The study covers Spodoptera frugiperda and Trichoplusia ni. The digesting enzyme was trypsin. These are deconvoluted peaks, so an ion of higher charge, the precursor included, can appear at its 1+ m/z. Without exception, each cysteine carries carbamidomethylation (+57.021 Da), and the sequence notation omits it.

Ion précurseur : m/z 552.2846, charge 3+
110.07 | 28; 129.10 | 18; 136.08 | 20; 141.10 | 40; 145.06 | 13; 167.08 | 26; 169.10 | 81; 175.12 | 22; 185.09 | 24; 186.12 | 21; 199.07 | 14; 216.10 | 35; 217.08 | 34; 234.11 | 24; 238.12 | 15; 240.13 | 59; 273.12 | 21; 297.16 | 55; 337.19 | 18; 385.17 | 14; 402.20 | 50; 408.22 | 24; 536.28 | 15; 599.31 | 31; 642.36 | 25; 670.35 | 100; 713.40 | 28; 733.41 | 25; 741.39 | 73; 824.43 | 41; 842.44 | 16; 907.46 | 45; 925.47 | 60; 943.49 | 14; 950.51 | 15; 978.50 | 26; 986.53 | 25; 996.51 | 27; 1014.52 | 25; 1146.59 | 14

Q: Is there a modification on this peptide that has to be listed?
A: No reportable modification.

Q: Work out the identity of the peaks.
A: y2 234.11 | y4 402.20 | b5 599.31 | b6 670.35 | b7 741.39 | b8 842.44 | b9 943.49 | b10 1014.52 | y2-H2O 216.10 | y2-NH3 217.08 | y4-NH3 385.17 | b8-H2O 824.43 | b9-H2O 925.47 | b10-H2O 996.51 | a6 642.36 | a7 713.40 | a10 986.53 | internal AP-CO 141.10 | internal AP 169.10 | internal APA 240.13 | internal PAQ 297.16 | internal PAAP 337.19 | internal PAAPA 408.22 | internal PAAPAQ 536.28

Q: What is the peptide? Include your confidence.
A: {"IREEAAATTAPAAPAQS": "99%"}

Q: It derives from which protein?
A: Ribosomal protein L3 (LOC118273128, Q8WQI9, Spodoptera frugiperda), residues 397 to 413.

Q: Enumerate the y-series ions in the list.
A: y2 and y4.

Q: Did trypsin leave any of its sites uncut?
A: The sequence shows 1: after R2.

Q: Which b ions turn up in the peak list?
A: b5, b6, b7, b8, b9 and b10.